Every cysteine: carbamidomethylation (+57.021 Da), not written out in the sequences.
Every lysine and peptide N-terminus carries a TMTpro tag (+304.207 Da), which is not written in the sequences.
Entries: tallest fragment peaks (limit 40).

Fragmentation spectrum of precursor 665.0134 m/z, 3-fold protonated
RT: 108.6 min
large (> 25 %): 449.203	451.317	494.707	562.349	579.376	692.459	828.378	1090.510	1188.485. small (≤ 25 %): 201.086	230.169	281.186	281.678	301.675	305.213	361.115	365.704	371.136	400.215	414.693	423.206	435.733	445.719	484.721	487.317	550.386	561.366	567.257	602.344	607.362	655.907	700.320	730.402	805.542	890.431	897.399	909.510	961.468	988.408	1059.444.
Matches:
#1 S[Phospho]LDQCAEILQK: 0.95
Molecular formula: C70[13C]14H144N17[15N]4O29PS | Calculated mass: 1992.0248 Da | Share of listed intensity explained: 69% | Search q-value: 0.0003 | Observed mass: 1992.018 Da
Identified fragments: y1 at 451.317 | y2 at 579.376 | y3 at 692.459 | y4 at 805.542 | b3 at 700.320 | b4 at 828.378 | b5 at 988.408 | b6 at 1059.444 | b7 at 1188.485 | y2-18 at 561.366 | y2-17 at 562.349 | y2-17^2 at 281.678 | b2-98 at 487.317 | b3-98 at 602.344 | b4-98 at 730.402 | b5-98 at 890.431 | b6-98 at 961.468 | b7-98 at 1090.510 | internal AE at 201.086 | internal CAE at 361.115 | intact tag at 305.213

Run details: Experimental condition: fraction: 6. Digestion of the proteins employed trypsin. The spectra were recorded with HCD fragmentation.